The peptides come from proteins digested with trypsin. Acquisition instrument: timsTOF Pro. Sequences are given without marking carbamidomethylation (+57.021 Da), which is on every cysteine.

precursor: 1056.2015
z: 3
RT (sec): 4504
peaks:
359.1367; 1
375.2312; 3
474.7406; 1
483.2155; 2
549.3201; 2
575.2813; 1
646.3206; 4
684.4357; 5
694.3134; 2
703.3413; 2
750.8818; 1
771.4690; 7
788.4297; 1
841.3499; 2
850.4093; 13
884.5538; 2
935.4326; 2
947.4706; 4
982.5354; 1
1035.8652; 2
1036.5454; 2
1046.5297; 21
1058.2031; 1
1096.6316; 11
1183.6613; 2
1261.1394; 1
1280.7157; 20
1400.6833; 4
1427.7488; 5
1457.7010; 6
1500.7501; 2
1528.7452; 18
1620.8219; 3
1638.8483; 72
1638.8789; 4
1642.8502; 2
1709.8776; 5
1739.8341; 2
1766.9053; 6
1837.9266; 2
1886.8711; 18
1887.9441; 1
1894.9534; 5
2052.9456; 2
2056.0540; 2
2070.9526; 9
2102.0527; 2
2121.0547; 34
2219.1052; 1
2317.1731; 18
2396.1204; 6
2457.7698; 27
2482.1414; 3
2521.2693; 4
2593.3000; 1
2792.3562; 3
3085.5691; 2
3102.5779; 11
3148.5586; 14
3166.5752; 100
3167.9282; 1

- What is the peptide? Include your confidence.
  1) KEVM(+15.99)AAGFPVPEGAGAPNM(+15.99)PSPDISPLVTVR	0.99

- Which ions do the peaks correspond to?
  internal-PNM(+15.99) = 359.1367 | y3 = 375.2312 | internal-PEGAGA = 483.2155 | b5 = 575.2813 | b6 = 646.3206 | y6 = 684.4357 | b7 = 703.3413 | y7 = 771.4690 | b8 = 850.4093 | y8 = 884.5538 | b19-NH3²⁺ = 935.4326 | b9 = 947.4706 | b10-CH4SO = 982.5354 | b10 = 1046.5297 | y10 = 1096.6316 | y11 = 1183.6613 | y25²⁺ = 1261.1394 | y12 = 1280.7157 | b14 = 1400.6833 | y13 = 1427.7488 | b15 = 1457.7010 | a16 = 1500.7501 | b16 = 1528.7452 | y15-H2O = 1620.8219 | y15 = 1638.8483 | y16 = 1709.8776 | b18 = 1739.8341 | y17 = 1766.9053 | y18 = 1837.9266 | b19 = 1886.8711 | y19 = 1894.9534 | b21-H2O = 2052.9456 | b21 = 2070.9526 | y21 = 2121.0547 | y23 = 2317.1731 | b24 = 2396.1204 | y25 = 2521.2693 | b28 = 2792.3562 | precursor = 3166.5752

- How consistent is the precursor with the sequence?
  Theoretical m/z 1056.2019; mass error -0.4 ppm.

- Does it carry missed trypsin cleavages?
  1 altogether: after K1.

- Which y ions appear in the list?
  y3, y6, y7, y8, y10, y11, y12, y13, y15, y16, y17, y18, y19, y21, y23 and y25.